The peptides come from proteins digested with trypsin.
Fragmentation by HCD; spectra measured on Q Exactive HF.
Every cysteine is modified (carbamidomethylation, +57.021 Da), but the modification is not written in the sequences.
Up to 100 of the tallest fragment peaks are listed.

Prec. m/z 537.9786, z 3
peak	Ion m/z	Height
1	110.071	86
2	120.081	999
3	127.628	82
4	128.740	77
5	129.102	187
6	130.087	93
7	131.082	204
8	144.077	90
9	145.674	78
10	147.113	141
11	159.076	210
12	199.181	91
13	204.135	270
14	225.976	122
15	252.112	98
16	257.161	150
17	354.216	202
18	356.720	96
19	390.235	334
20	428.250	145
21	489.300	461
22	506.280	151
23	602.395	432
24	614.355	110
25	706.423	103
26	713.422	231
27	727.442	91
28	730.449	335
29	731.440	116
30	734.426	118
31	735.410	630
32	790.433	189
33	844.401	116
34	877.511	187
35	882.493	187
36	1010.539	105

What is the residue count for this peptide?
15 residues long.

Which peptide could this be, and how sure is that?
ASLIHNVFQLVSVGK
Conf.: 99%

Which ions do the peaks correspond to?
110.071 (imm H), 120.081 (imm F), 129.102 (y1-H2O), 130.087 (y1-NH3), 131.082 (a2), 147.113 (y1), 159.076 (b2), 204.135 (y2), 356.720 (y7-H2O++), 390.235 (y4), 428.250 (QLVS internal), 489.300 (y5), 602.395 (y6), 614.355 (y11++), 713.422 (y7-NH3), 727.442 (y13++), 730.449 (y7), 735.410 (b7), 877.511 (y8), 882.493 (b8), 1010.539 (b9)

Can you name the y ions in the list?
y1, y2, y4, y5, y6, y7, y8, y11 and y13.

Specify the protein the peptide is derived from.
Aminopeptidase (erap1b, A0A8D3A9D9), residues 652 to 666 (not unique: other genes encoding it, 2).